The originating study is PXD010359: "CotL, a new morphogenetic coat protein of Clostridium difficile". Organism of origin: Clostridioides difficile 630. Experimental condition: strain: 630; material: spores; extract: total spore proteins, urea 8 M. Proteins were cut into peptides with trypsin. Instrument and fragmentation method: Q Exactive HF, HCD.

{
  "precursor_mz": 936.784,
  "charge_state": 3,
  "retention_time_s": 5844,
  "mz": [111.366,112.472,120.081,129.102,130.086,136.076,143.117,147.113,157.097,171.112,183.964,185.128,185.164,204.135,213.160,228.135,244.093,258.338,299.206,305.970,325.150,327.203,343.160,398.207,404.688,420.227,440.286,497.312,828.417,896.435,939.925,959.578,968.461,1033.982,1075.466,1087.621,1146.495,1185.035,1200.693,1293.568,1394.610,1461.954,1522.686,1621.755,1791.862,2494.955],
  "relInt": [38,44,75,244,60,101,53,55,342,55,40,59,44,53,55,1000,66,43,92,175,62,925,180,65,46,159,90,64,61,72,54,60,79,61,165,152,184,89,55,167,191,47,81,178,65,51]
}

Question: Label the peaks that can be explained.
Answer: y1 +K (147.113) | y3 +C[Carbamidomethyl]L (420.227) | y7 (828.417) | y9 +SC[Carbamidomethyl] (1075.466) | y10 +A (1146.495) | y11 +F (1293.568) | y12 +T (1394.610) | y13 +Q (1522.686) | y14 +V (1621.755) | y16 +GI (1791.862) | y16++ (896.435) | y18++ +GS (968.461) | y19++ +M (1033.982) | y23++ (1185.035) | b1 +[Carbamyl]-L (157.097) | b2 +A (228.135) | b3 +V (327.203) | b4 +I (440.286) | b5 +G (497.312) | y1-NH3 (130.086) | a1 (129.102) | a3 (299.206) | internal AV-CO (143.117) | internal AV (171.112) | internal VI-CO (185.164) | internal VI (213.160) | imm F (120.081)

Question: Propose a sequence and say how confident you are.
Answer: [Carbamyl]-LAVIGSGTMGSGIVQTFASC[Carbamidomethyl]GHDVC[Carbamidomethyl]LK
ID confidence: fairly high

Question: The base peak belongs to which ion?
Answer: For m/z 228.135, the assignment is b2: the first 2 residues (LA), charge 1+.

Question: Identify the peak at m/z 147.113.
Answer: The peak at m/z 147.113 is the ion y1, which here means the last residue (K), charge 1+.